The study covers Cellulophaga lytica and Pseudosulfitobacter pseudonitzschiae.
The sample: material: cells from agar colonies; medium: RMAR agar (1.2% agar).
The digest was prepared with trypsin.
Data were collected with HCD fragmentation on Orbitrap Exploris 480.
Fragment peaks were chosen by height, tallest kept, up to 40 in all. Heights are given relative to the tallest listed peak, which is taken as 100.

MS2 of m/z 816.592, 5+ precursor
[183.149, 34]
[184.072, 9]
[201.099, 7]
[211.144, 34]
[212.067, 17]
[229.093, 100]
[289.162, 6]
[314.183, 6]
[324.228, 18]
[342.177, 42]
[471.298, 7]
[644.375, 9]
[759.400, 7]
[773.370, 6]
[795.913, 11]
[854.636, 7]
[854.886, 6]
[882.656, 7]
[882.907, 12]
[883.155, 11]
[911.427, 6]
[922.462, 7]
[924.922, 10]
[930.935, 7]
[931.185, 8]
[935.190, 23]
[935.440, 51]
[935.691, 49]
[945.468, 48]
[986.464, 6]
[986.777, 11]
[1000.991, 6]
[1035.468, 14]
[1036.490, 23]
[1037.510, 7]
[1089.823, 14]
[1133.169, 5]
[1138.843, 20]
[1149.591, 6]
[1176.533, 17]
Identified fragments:
- 289.162: y2
- 644.375: y5
- 759.400: y6
- 922.462: y7
- 1036.490: y8
- 1149.591: y9
- 795.913: y13^2
- 945.468: y16^2
- 773.370: y19^3
- 986.464: y25^3
- 1035.468: y26^3
- 1089.823: y27^3
- 1138.843: y28^3
- 1176.533: y29^3
- 229.093: b2
- 342.177: b3
- 1000.991: y17-NH3^2
- 212.067: b2-NH3
- 201.099: a2
- 314.183: a3
- 183.149: IP-CO internal
- 211.144: IP internal
- 324.228: IPI internal
- 471.298: PIIF internal
Plausible peptides:
1. NNIPIIFYFNGTHDDYHQPSDTPDKINYDLLENR (prob. 90%)
Theoretical neutral mass: 4077.9133 Da; Matched intensity: 67%; Bonds covered: 16 of 33; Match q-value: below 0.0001; Source protein: Peptidase M28 (Celly_3141, F0RE03); Location: 462-495; Species: Cellulophaga lytica; Precursor neutral mass: 4077.924 Da; Order taken from the database: P4-I5, N10-D15, Y16-Q18, P19-D21, T22-K25, L30-E32, N33-R34